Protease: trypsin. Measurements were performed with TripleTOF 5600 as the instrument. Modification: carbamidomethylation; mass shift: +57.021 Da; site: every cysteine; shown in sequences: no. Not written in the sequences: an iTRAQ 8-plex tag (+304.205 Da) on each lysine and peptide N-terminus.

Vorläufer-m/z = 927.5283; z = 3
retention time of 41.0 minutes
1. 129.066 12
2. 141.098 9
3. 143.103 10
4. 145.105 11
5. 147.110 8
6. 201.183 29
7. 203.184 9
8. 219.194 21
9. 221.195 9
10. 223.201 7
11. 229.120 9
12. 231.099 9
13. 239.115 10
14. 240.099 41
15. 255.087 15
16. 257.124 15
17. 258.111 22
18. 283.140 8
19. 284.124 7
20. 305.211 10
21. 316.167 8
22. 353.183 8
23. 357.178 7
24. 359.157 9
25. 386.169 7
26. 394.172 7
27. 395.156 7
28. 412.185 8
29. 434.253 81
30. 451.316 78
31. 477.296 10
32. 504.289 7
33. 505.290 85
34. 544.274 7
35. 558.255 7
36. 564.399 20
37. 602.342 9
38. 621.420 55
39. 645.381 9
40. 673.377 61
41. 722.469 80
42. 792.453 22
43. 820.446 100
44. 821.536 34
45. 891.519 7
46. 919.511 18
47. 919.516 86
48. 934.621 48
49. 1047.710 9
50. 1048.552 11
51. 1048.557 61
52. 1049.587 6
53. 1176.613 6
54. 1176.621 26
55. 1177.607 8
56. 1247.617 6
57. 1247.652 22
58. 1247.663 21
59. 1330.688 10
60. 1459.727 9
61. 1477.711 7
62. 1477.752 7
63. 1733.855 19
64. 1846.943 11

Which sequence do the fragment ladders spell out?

The precursor, m/z 927.5283 with charge state 3+, has neutral mass 2779.563 Da.

y fragments, read from the C-terminus, starting with one water and one proton (19.018):
y1 451.316: +432.298 = K(+304.21)
y2 564.399: +113.083 = L/I
y3 621.420: +57.021 = G
y4 722.469: +101.049 = T
y5 821.536: +99.067 = V
y6 934.621: +113.085 = L/I
y7 1047.710: +113.089 = L/I
Last y ion to MH+: 1732.86 = a gap, left open

The b ions, taken from the N-terminus, build up from a proton (1.007):
b1 434.253: +433.246 = E with the terminal +304.21
b2 505.290: +71.037 = A
b3 602.342: +97.052 = P
b4 673.377: +71.035 = A
b5 820.446: +147.069 = F
b6 919.516: +99.070 = V
b7 1048.557: +129.041 = E
b8 1176.621: +128.064 = Q
b9 1247.663: +71.042 = A
b11 1477.752: +230.089 = a gap (could be E + T, or M + V, in either order)
b13 1733.855: +256.103 = possibly Q + Q
b14 1846.943: +113.088 = L/I

These steps get as far as EAPAFVEQA[230.089 Da][256.103 Da]LLVTGLK, leaving the gaps open. Any L could be I.

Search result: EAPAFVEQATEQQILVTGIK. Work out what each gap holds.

TE accounts for the 230.089 gap (calc. 230.090).
QQ accounts for the 256.103 gap (calc. 256.117).
Peptide mass: 2779.558 Da (calculated).

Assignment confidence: 99%
Matched peaks: {"int. TE": 231.099, "int. QQ": 257.124, "whole tag": 305.211, "int. VEQ": 357.178, "int. TEQ": 359.157, "b1": 434.253, "y1": 451.316, "a2": 477.296, "b2": 505.290, "int. PAFVE": 544.274, "y2": 564.399, "b3": 602.342, "y3": 621.420, "a4": 645.381, "b4": 673.377, "y4": 722.469, "a5": 792.453, "b5": 820.446, "y5": 821.536, "a6": 891.519, "b6": 919.516, "y6": 934.621, "y7": 1047.710, "b7": 1048.557, "b8": 1176.621, "b9": 1247.663, "b10-H2O": 1330.688, "b11-H2O": 1459.727, "b11": 1477.752, "b13": 1733.855, "b14": 1846.943}